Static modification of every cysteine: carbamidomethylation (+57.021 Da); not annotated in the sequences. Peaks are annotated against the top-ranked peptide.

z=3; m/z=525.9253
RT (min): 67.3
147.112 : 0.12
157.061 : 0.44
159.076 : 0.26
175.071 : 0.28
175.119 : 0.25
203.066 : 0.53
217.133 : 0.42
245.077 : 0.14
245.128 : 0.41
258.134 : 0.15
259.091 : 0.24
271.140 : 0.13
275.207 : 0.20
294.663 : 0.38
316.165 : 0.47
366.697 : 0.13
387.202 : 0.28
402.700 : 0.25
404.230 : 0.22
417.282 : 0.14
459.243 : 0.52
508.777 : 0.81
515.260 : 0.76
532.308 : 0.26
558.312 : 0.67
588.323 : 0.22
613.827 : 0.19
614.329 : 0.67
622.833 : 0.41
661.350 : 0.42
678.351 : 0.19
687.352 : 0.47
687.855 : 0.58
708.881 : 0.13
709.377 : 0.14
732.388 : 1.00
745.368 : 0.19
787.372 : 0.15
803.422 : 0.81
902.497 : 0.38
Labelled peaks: 175.071 a2, 175.119 y1, 203.066 b2, 245.077 DE internal, 259.091 EE internal, 294.663 y5++, 402.700 y7++, 459.243 y8++, 508.777 y9++, 558.312 y10++, 588.323 y5, 613.827 y11-H2O++, 622.833 y11++, 678.351 y12-H2O++, 687.352 y12++, 687.855 y12++ iso1, 787.372 y7-NH3
Proposed peptides:
  SDEEVVLTDAEGRR (99%)
Modified residues: none | Molecular formula: C63H106N20O27 | Explained intensity: 43% | Bond coverage: 8 of 13 | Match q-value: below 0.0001 | From protein: Uncharacterized protein (B9G79_08680, A0A1Z3N870) | Organism: Bdellovibrio bacteriovorus | Measured neutral mass: 1574.754 Da
Further peaks fit a co-eluting peptide: GTPFAAQVAAEDAAKK [z=3] - 147.112 y1, 159.076 b2, 275.207 y2, 417.282 y4, 532.308 y5, 661.350 y6, 732.388 y7, 803.422 y8, 902.497 y9

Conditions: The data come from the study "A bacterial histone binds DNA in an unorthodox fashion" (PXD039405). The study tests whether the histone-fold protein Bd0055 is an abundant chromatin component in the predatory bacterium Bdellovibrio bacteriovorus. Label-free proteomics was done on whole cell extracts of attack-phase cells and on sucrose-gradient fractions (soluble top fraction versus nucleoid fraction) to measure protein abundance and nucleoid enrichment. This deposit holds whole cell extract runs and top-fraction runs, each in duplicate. The sample: organism: Bdellovibrio bacteriovorus; material: cells; extract: whole cell extract; method: Q Exactive, HCD, 120 min gradient. Protein digestion was performed with trypsin. Fragment ions were generated by HCD.